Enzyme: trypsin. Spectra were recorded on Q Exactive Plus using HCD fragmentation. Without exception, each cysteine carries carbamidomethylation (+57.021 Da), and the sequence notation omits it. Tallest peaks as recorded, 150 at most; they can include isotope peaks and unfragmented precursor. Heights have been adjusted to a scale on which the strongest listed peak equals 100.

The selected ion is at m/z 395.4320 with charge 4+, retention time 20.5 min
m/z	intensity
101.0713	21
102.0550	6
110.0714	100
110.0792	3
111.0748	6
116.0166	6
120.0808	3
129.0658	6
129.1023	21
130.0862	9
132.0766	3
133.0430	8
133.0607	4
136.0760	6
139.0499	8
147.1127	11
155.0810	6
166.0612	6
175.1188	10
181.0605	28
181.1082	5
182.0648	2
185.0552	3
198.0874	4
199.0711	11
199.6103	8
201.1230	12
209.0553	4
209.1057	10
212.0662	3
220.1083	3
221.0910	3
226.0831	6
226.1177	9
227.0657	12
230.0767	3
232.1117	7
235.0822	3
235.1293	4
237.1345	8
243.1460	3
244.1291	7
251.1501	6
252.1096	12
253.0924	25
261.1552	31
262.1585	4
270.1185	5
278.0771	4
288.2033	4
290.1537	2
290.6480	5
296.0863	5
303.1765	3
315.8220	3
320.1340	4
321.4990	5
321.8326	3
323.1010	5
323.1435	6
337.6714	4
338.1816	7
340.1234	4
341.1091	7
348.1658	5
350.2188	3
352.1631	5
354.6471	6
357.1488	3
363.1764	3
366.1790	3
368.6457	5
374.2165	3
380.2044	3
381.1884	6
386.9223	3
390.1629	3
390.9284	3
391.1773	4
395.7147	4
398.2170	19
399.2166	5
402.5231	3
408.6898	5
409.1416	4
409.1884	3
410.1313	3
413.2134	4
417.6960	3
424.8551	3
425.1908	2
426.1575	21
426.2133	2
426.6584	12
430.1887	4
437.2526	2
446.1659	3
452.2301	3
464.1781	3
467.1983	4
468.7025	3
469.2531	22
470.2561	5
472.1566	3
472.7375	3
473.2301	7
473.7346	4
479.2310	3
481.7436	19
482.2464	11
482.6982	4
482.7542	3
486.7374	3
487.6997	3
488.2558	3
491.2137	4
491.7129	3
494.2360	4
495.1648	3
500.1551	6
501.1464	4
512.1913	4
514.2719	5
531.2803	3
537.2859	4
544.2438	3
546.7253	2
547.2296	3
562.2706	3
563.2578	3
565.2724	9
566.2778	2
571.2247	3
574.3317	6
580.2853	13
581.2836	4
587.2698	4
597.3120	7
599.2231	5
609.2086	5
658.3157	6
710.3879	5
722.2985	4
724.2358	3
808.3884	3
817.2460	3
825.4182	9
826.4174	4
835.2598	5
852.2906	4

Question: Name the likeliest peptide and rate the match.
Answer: QDNCVHDLQAHNK [0.99]

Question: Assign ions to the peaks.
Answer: 110.0714 (H immonium), 261.1552 (y2), 253.0924 (internal-HD), 469.2531 (y4), 129.1023 (y1-H2O), 426.1575 (b7-H2O++), 101.0713 (a1), 481.7436 (y8++), 398.2170 (y3), 580.2853 (y5-NH3), 252.1096 (internal-HN), 426.6584 (b7-H2O++ iso1), 227.0657 (b2-NH3), 482.2464 (y8++ iso1), 147.1127 (y1), 130.0862 (y1-NH3), 825.4182 (y7), 237.1345 (internal-VH), 199.6103 (y3++), 133.0430 (C(cam) immonium), 473.2301 (y8-NH3++), 597.3120 (y5), 341.1091 (b3-NH3), 244.1291 (y2-NH3), 381.1884 (y3-NH3), 500.1551 (b4-H2O), 226.0831 (b2-H2O), 111.0748 (H immonium iso1), 323.1435 (internal-AHN), 290.6480 (y5-NH3++), 470.2561 (y4 iso1), 321.4990 (y8+++), 710.3879 (y6), 368.6457 (b6-H2O++), 352.1631 (internal-VHD), 399.2166 (y3 iso1), 599.2231 (b5-H2O), 494.2360 (internal-HDLQ), 852.2906 (b7-NH3), 826.4174 (y7 iso1), 473.7346 (y8-NH3++ iso1), 340.1234 (b3-H2O), 581.2836 (y5-NH3 iso1), 512.1913 (internal-CVHD), 391.1773 (precursor-NH3++++), 235.1293 (y4++), 413.2134 (y7++), 501.1464 (b4-NH3), 262.1585 (y2 iso1), 482.6982 (b8-H2O++), 547.2296 (b9-NH3++), 452.2301 (y4-NH3), 531.2803 (y9++), 808.3884 (y7-NH3), 230.0767 (internal-DN), 366.1790 (internal-HDL), 390.9284 (precursor-H2O++++), 472.7375 (y8-H2O++), 380.2044 (y3-H2O), 243.1460 (y2-H2O), 321.8326 (y8+++ iso1), 546.7253 (b9-H2O++)

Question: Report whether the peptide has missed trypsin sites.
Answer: No missed sites.

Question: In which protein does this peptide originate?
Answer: F-box-like/WD repeat-containing protein TBL1XR1 (TBL1XR1, Q9BZK7), residues 380 to 392.